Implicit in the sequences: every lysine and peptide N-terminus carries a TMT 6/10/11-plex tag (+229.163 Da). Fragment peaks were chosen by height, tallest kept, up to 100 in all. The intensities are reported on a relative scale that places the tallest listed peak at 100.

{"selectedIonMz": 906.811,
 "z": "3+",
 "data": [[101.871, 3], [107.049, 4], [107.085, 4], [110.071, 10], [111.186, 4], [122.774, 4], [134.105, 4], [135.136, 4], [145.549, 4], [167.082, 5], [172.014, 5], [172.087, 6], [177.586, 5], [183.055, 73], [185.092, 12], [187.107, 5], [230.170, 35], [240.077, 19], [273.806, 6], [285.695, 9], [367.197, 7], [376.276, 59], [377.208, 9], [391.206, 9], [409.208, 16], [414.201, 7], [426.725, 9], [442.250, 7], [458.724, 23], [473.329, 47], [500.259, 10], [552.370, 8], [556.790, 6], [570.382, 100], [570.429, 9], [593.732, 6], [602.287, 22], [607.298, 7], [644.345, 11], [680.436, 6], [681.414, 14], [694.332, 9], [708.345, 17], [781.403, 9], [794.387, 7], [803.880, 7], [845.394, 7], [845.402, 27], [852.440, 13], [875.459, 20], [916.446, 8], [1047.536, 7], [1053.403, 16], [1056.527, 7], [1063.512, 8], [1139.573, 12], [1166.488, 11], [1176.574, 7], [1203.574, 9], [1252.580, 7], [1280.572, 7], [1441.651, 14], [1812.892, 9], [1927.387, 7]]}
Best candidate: M(ox)ETTHAFGTPSISVSTQQPPK
Est. probability: 0.90
Modifications: oxidation on M1
Theoretical neutral mass: 2717.4100 Da
Cleavages seen: 9 of 20
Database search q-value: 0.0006
Peak identities: immonium H at 110.071 | internal PS-18 at 167.082 | internal PS at 185.092 | internal SV at 187.107 | tag ion at 230.170 | y3(2+) at 285.695 | y1 at 376.276 | b1 at 377.208 | b5-18(2+) at 414.201 | b2-64 at 442.250 | b6(2+) at 458.724 | y2 at 473.329 | y3-18 at 552.370 | y3 at 570.382 | b9-18(2+) at 602.287 | b3 at 607.298 | b4-64 at 644.345 | y4-18 at 680.436 | y4-17 at 681.414 | b11-18(2+) at 694.332 | b4 at 708.345 | b5-64 at 781.403 | b13-18(2+) at 794.387 | b5 at 845.402 | b6-64 at 852.440 | b6 at 916.446 | b8-64 at 1056.527 | b7 at 1063.512 | b9-18 at 1203.574

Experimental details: Sample source (organism): Canis lupus familiaris. Experimental condition: strain: MDCK-II. Proteins were digested with trypsin. The instrument in this experiment was Orbitrap Fusion Lumos.